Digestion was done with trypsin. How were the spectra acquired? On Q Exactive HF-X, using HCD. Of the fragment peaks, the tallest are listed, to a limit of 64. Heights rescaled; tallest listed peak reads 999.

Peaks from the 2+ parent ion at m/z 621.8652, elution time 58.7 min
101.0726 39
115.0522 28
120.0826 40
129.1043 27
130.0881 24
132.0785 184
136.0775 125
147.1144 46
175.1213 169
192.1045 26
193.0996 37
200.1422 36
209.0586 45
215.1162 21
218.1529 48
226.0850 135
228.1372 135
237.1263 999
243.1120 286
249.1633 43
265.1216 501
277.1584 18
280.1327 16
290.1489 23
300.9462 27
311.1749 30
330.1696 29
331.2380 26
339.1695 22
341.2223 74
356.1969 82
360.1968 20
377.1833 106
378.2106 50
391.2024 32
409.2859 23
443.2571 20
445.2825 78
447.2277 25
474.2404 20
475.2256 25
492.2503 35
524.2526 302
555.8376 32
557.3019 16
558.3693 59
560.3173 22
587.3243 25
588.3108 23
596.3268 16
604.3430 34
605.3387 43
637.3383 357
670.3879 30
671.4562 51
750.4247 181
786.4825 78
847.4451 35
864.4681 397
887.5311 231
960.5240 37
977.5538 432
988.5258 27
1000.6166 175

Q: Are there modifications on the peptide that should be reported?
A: None.

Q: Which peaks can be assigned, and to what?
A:
ion	m/z
imm Q	101.0726
y1-H2O	129.1043
y1-NH3	130.0881
y1	147.1144
y2-H2O	200.1422
a2	215.1162
y2	218.1529
b2-NH3	226.0850
b2	243.1120
int. LTD	330.1696
y3	331.2380
b3-NH3	339.1695
int. LIN	341.2223
b3	356.1969
int. LTDL	443.2571
y4	445.2825
y10-H2O^2+	555.8376
y5	558.3693
y6	671.4562
y7	786.4825
y8	887.5311
y9	1000.6166

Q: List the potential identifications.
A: NQLTDLINLAK (99%)
Further peaks fit a co-eluting peptide: TYLNLLFSDR (2+), giving y1 175.1213, b2 265.1216, y2 290.1489, y3 377.1833, b4 492.2503, y4 524.2526, b5 605.3387, y5 637.3383, y6 750.4247, y7 864.4681, y8 977.5538